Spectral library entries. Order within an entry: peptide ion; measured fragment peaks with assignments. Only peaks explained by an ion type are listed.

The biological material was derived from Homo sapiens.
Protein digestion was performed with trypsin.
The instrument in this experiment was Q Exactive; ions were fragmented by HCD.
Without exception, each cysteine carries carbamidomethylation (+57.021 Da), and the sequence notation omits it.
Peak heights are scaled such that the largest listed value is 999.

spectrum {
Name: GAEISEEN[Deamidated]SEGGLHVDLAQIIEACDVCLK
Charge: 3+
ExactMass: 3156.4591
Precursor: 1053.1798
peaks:
(258.111,999) = b3
(371.198,193) = b4
(420.233,303) = y3
(519.302,199) = y4
(794.372,313) = y6
(865.395,494) = y7
(994.443,750) = y8
(1056.048,149) = y19(2+)
(1107.535,942) = y9
(1111.561,141) = y20-H2O(2+)
(1212.602,159) = y22-H2O(2+)
(1220.601,384) = y10
(1221.611,453) = y22(2+)
(1286.110,169) = y23(2+)
(1348.685,220) = y11
(1350.641,235) = y24(2+)
(1393.614,405) = b14-H2O
(1394.152,493) = y25(2+)
(1419.685,181) = y12
(1647.818,229) = y14
}
Match probability: 0.85

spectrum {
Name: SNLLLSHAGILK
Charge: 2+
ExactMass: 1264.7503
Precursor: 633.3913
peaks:
(110.073,373) = immonium H
(129.103,938) = y1-H2O
(130.088,378) = y1-NH3
(147.114,750) = y1
(202.084,999) = b2
(260.199,365) = y2
(315.170,879) = b3
(725.439,445) = y7
(838.527,552) = y8
(951.607,377) = y9
}
Match probability: 0.99